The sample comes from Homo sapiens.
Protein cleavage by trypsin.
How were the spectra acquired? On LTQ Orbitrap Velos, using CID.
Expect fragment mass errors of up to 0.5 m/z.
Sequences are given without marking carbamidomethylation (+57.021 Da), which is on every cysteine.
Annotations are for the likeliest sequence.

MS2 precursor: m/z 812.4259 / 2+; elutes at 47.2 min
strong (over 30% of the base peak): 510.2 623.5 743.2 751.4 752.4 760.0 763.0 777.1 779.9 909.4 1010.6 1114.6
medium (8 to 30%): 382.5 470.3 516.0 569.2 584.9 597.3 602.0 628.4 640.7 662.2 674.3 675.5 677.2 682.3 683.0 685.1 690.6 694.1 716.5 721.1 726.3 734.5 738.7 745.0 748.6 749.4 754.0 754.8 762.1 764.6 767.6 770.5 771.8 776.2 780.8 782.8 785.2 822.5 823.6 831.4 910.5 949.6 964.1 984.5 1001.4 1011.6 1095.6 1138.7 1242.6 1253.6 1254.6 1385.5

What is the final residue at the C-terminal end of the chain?
K (lysine).

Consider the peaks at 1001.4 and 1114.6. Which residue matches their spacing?
A gap of 113.2 fits leucine or isoleucine (L/I), residue mass 113.1.

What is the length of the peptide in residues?
A total of 14 residues.

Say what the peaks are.
510.2 y4, 623.5 y5 +L, 751.4 y6 +Q, 822.5 y7 +A, 909.4 y8 +S, 1010.6 y9 +T, 1138.7 y10 +Q, 1253.6 y11 +D, 1001.4 b9, 1114.6 b10 +L, 1242.6 b11 +Q, 597.3 b5-NH3, 984.5 b9-NH3, 752.4 y6 iso1, 910.5 y8 iso1, 1011.6 y9 iso1, 1254.6 y11 iso1

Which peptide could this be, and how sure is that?
#1 LEQDQTSAQLQVQK(+8) 0.99

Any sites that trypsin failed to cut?
No.